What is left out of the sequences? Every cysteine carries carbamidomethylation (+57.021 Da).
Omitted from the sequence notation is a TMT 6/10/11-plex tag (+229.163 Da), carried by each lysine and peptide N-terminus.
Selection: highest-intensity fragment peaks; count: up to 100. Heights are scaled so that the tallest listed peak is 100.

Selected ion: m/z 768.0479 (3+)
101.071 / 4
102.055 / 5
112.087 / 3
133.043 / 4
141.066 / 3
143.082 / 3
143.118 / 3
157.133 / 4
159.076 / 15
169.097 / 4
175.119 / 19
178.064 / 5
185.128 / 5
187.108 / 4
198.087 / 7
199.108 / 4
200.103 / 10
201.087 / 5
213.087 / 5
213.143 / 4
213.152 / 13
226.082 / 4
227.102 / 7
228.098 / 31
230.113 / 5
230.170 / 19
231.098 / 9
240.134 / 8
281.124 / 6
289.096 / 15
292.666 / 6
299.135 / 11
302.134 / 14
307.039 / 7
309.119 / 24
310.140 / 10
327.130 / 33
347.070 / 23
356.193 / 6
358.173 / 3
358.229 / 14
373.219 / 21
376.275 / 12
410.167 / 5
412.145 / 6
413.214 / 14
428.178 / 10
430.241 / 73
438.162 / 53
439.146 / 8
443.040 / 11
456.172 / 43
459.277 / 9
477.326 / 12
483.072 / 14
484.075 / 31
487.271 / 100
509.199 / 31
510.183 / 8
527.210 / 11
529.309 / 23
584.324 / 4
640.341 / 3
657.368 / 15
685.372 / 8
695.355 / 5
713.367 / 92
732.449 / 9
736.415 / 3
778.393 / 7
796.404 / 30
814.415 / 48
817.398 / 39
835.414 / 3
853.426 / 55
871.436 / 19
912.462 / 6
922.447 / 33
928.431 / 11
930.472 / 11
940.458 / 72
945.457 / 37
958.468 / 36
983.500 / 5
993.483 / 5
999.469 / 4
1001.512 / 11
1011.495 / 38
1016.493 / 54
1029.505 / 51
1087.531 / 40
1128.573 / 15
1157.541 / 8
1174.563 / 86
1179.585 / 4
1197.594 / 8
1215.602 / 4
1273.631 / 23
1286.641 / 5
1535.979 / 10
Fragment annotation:
m/z 175.119: y1
m/z 373.219: y3
m/z 430.241: y4
m/z 529.309: y5
m/z 657.368: y6
m/z 817.398: y7
m/z 945.457: y8
m/z 1016.493: y9
m/z 1087.531: y10
m/z 1174.563: y11
m/z 1273.631: y12
m/z 358.229: b2
m/z 487.271: b3
m/z 584.324: b4
m/z 713.367: b5
m/z 814.415: b6
m/z 871.436: b7
m/z 958.468: b8
m/z 1029.505: b9
m/z 1128.573: b10
m/z 1215.602: b11
m/z 1286.641: b12
m/z 356.193: y3-NH3
m/z 413.214: y4-NH3
m/z 640.341: y6-NH3
m/z 928.431: y8-NH3
m/z 999.469: y9-NH3
m/z 1157.541: y11-NH3
m/z 695.355: b5-H2O
m/z 796.404: b6-H2O
m/z 853.426: b7-H2O
m/z 940.458: b8-H2O
m/z 1011.495: b9-H2O
m/z 1197.594: b11-H2O
m/z 459.277: a3
m/z 685.372: a5
m/z 930.472: a8
m/z 1001.512: a9
m/z 141.066: internal-TG-H2O
m/z 143.082: internal-AA
m/z 159.076: internal-TG
m/z 169.097: internal-VS-H2O
m/z 187.108: internal-VS
m/z 199.108: internal-PT
m/z 200.103: internal-AQ
m/z 201.087: internal-AE
m/z 213.087: internal-ET-H2O
m/z 227.102: internal-EP
m/z 230.113: internal-SAA
m/z 231.098: internal-ET
m/z 289.096: internal-QC
m/z 358.173: internal-SAAQ
m/z 101.071: immonium Q
m/z 102.055: immonium E
m/z 112.087: immonium R-NH3
m/z 133.043: immonium C(cam)
m/z 230.170: cleaved tag
Best candidate: GAEPETGSAVSAAQCQVGPTR
Match probability: 99%
Mods: only the fixed ones
Molecular formula: C91[13C]4H157N28[15N]O35S
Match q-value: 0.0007
Taxon: Homo sapiens
Observed mass: 2301.122 Da

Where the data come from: The sample derives from Homo sapiens. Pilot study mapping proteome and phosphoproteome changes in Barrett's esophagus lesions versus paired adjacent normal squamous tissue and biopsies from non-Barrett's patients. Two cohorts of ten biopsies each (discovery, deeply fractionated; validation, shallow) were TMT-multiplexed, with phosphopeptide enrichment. The sample: material: esophageal biopsy; multiplexed: Barrett's esophagus, paired adjacent normal and non-Barrett's control biopsies. Digestion was done with trypsin. The instrument used was Q Exactive HF-X. Multiply charged fragments may be listed at their singly charged m/z, since the data were charge-deconvoluted.